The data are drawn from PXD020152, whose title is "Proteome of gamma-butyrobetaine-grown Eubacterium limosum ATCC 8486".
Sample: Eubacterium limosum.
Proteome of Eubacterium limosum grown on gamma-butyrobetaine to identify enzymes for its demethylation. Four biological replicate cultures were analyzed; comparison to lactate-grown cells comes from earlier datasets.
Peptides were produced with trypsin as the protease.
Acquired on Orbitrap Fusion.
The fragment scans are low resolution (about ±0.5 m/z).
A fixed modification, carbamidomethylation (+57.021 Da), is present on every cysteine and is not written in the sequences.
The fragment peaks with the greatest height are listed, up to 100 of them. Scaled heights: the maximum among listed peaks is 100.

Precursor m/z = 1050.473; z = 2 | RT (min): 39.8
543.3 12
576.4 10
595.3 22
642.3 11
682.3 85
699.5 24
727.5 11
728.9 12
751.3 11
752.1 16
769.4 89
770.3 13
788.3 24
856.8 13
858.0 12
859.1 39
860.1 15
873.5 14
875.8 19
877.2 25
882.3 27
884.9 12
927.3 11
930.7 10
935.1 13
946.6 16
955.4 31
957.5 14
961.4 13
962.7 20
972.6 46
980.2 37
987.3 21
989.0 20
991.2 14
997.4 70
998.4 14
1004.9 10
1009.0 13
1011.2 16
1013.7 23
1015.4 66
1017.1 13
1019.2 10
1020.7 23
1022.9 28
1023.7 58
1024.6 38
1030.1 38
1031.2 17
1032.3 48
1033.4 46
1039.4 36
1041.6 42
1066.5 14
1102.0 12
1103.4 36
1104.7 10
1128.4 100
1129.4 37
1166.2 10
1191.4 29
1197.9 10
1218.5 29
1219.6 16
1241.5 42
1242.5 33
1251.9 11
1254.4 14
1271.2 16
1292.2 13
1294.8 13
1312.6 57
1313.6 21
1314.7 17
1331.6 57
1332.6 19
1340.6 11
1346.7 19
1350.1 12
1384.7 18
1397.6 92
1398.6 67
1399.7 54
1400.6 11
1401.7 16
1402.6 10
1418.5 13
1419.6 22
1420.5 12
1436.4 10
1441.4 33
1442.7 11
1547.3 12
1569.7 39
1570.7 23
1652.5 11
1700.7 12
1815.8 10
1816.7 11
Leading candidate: NAVDMGAEAIMDLSSFGDTR
P(correct): 0.99
Modifications: none
Elemental formula: C86H138N24O33S2
Calculated monoisotopic mass: 2098.9300 Da
Matched intensity: 42%
Cleavages seen: 13 of 19
Protein match: Phosphomethylpyrimidine synthase (thiC, A0AAC9QU88)
Position in protein: 89-108
Precursor neutral mass: 2098.931 Da
Residues whose order the peaks leave open: N1-V3, G6-A7, G17-R20
Explained peaks: y5 at 595.3; y6 +S at 682.3; y7 +S at 769.4; y8 +L at 882.3; y9 +D at 997.4; y10 +M at 1128.4; y11 +I at 1241.5; y12 +A at 1312.6; y13 +E at 1441.4; y15 +GA at 1569.7; y16 +M at 1700.7; y17 +D at 1815.8; b8 at 788.3; b9 +A at 859.1; b10 +I at 972.6; b11 +M at 1103.4; b12 +D at 1218.5; b13 +L at 1331.6; b14 +S at 1418.5; b16 +SF at 1652.5; y7-H2O at 751.3; b7-NH3 at 642.3; prec-H2O^2 at 1041.6; b9 isotope at 860.1; y9 isotope at 998.4; y10 isotope at 1129.4; b12 isotope at 1219.6; y11 isotope at 1242.5; b13 isotope at 1332.6; y15 isotope at 1570.7; y17 isotope at 1816.7